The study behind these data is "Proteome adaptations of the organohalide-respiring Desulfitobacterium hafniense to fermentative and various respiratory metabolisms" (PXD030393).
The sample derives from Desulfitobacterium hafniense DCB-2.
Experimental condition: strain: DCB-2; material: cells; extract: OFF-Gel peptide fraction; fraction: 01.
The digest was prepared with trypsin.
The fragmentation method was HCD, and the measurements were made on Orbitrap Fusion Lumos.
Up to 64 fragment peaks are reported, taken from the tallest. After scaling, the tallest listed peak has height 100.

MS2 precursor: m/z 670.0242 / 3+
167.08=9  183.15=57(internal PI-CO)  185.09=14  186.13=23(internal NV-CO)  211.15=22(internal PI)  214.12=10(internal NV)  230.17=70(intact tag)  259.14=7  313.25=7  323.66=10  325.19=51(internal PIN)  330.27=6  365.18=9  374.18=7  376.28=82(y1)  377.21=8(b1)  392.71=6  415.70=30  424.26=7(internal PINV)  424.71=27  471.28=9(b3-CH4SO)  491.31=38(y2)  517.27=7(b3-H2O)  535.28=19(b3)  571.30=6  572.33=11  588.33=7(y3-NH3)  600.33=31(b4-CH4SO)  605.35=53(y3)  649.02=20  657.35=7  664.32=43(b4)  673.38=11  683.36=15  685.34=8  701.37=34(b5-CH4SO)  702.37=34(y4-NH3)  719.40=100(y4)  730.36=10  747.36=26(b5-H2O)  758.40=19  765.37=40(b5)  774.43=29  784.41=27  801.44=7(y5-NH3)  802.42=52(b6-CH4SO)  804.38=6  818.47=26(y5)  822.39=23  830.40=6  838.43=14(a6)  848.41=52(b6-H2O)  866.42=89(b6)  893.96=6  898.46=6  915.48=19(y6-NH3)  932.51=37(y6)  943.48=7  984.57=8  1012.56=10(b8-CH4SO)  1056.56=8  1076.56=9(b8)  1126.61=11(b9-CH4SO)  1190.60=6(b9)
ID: (+229.16)-M(+15.99)GTETTPINVNNDK(+229.16), 99%
Modifications: a TMT 6/10/11-plex tag on the N-terminus, oxidation on M1 and a TMT 6/10/11-plex tag on K14
Formula: C78[13C]8H144N20[15N]2O30S
Bonds covered: 11 of 13
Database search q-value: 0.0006
Protein: Putative cell wall binding repeat 2-containing protein (Dhaf_4483, B8FWI6)
Residues: 824-837
Species: Desulfitobacterium hafniense
Neutral mass: 2007.051 Da
Specificity: one end was not made by the enzyme
Residues the ladder does not order: G2-T3, P7-I8